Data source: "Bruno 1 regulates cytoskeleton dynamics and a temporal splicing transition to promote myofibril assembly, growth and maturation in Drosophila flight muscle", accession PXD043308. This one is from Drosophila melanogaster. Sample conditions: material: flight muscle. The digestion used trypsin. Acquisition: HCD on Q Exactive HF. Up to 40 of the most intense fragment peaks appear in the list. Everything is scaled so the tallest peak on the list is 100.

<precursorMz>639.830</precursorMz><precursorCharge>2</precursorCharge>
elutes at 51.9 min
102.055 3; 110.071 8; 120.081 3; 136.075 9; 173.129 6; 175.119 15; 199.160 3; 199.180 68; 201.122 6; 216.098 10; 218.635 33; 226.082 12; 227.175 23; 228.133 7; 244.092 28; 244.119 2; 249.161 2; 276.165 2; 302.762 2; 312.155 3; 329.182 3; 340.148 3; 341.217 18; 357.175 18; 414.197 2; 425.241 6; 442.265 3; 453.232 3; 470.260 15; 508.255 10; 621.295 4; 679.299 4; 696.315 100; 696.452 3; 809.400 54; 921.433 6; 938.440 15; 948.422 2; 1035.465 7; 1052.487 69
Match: LINEIGMTMTR
Chance of being right: 0.99
Next best: nothing close
Calculated monoisotopic mass: 1277.6472 Da; Share of listed intensity explained: 82%; Protein: Titin (sls, Q9I7U4); Protein's organism: Drosophila melanogaster; Neutral mass: 1277.645 Da
Annotated peaks: 696.315 y6 | 1052.487 y9 | 199.180 a2 | 809.400 y7 | 244.092 int(NE) | 227.175 b2 | 341.217 b3 | 357.175 int(INE) | 938.440 y8 | 470.260 b4 | 175.119 y1 | 226.082 int(NE-H2O) | 216.098 int(NE-CO) | 508.255 y4 | 1035.465 y9-NH3 | 228.133 int(IN) | 102.055 imm(E) | 340.148 y6-NH3^2 | 453.232 b4-NH3 | 442.265 a4 | 414.197 int(NEIG) | 276.165 y2